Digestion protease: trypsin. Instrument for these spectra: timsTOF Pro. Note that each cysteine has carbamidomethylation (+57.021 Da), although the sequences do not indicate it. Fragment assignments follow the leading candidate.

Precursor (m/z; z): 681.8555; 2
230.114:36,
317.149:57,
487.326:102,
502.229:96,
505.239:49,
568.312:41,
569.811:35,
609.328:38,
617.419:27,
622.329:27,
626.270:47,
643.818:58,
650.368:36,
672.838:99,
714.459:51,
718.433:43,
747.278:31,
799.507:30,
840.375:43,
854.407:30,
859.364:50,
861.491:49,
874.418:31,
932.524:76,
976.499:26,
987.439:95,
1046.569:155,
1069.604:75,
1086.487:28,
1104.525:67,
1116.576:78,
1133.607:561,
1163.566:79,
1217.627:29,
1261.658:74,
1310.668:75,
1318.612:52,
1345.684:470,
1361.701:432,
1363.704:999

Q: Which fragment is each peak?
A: {"487.326": "y4+", "714.459": "y6+", "861.491": "y7+", "932.524": "y8+", "1046.569": "y9+", "1133.607": "y10+", "1261.658": "y11+", "230.114": "b2+", "317.149": "b3+", "502.229": "b5+", "1069.604": "y10-CH4SO+", "1116.576": "y10-NH3+", "622.329": "y11-H2O++", "859.364": "b8-NH3+", "987.439": "b9-NH3+", "1086.487": "b10-NH3+"}

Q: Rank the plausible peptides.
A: TQSNAM[Oxidation]NLQVLK
How sure: 0.99

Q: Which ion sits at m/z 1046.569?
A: The ion at m/z 1046.569 is y9+, corresponding to the last 9 residues (NAMNLQVLK), charge 1+.